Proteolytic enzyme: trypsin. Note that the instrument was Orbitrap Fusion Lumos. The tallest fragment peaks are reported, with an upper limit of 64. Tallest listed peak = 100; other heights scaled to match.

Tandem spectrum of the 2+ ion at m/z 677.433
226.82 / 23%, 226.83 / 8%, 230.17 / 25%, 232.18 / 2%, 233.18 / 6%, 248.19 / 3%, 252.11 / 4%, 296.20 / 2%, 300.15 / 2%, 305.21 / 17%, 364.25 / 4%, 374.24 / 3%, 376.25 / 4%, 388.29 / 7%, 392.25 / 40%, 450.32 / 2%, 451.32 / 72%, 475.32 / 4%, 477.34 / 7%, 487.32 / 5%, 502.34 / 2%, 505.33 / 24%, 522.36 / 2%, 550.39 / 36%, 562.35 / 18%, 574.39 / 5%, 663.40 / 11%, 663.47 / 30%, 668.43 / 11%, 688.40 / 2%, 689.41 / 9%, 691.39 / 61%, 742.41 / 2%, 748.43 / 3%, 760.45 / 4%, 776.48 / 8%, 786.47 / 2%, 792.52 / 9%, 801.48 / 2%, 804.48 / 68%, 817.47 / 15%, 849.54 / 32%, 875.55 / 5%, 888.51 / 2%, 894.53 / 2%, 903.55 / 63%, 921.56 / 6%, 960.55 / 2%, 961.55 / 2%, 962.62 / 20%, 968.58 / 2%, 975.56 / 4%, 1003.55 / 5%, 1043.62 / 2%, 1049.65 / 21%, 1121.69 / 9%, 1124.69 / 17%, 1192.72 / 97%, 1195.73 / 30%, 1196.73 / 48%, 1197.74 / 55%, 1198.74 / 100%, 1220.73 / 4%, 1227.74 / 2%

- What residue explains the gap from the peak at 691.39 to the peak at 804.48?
  The separation is 113.09, consistent with leucine or isoleucine (L/I) at residue mass 113.08.

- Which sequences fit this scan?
  [TMTpro]-SLGELVK[TMTpro]
Assignment confidence: firm, 99%

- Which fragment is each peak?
  y1 = 451.32; b5 = 804.48; b6 = 903.55; b4 = 691.39; b1 = 392.25; y2 = 550.39; y5 = 849.54; y3 = 663.47; b2 = 505.33; y6 = 962.62; b3 = 562.35; cleaved tag = 305.21; a4 = 663.40; parent-H2O^2 = 668.43; y4 = 792.52; a5 = 776.48; a2 = 477.34; a6 = 875.55; b2-H2O = 487.32; a1 = 364.25; b5-H2O = 786.47; int. LGE = 300.15